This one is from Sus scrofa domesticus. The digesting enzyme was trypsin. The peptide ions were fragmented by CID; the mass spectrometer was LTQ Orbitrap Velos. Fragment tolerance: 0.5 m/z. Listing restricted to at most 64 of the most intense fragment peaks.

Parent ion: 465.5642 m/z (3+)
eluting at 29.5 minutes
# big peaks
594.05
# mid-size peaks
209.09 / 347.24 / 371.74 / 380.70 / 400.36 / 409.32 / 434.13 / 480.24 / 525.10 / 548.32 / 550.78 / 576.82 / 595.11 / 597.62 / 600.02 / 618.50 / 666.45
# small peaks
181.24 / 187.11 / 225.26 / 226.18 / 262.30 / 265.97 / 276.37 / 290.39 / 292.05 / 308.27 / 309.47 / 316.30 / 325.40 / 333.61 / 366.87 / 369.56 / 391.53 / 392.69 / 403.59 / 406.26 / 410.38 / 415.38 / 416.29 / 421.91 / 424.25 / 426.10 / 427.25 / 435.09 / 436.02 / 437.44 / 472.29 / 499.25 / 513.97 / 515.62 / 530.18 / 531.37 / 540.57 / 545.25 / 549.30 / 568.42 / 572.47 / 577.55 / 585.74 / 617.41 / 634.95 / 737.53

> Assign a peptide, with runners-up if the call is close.
AVHGFFTSNSATR
Assignment confidence: 98%
Also possible: n/a

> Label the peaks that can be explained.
[(308.27, "b3"), (347.24, "y3"), (371.74, "b7-H2O++"), (380.70, "b7++"), (424.25, "b8++"), (434.13, "y4"), (435.09, "y4 M+1"), (525.10, "b10++"), (548.32, "y5"), (549.30, "y5 M+1")]